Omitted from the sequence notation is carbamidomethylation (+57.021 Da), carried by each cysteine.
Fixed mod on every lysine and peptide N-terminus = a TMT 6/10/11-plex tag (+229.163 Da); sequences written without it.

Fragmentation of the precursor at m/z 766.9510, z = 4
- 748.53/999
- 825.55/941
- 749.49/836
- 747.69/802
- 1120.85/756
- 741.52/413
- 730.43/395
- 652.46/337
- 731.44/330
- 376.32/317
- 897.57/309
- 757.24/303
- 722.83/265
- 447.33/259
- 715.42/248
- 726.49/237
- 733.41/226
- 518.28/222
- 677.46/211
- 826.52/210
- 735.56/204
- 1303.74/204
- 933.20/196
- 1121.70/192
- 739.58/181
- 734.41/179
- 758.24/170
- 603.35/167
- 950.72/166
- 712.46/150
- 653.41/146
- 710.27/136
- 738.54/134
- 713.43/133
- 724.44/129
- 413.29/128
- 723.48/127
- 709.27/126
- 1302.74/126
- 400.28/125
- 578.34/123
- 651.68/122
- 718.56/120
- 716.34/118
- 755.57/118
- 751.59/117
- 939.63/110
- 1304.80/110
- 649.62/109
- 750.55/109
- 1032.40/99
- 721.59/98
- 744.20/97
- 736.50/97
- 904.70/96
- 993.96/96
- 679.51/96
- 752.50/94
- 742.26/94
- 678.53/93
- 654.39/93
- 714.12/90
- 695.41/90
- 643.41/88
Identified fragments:
y1 376.32
y2 447.33
y3 518.28
b6 726.49
y5-H2O 730.43
y5 748.53
b15-H2O++ 751.59
b7 825.55
b7 13C 826.52
y18++ 950.72
y22++ 1120.85
Candidate sequences:
1. GVLLGGVPGVSPGTVMILGGGIVGTEAAK: 90%
Modified residues: only the fixed ones; Molecular formula: C132[13C]8H240N32[15N]2O39S; Theoretical neutral mass: 3063.7772 Da; Error: -0.7 ppm; Share of listed intensity explained: 32%; Cleavages seen: 7 of 28; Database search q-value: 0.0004; Measured neutral mass: 3063.775 Da; Order not fixed by the main ion series: G1-G6, P8-S11, P12-G24, T25-E26

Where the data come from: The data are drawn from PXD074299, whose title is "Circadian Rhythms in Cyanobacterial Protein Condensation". The sample derives from Synechococcus elongatus PCC 7942 = FACHB-805. Sample conditions: strain: PCC 7942; time: dusk; extract: insoluble pellet fraction. Enzyme used for proteolysis: trypsin. Fragmentation by CID; spectra measured on Orbitrap Fusion Lumos. Fragments were measured at unit resolution, so match them within 0.5 m/z.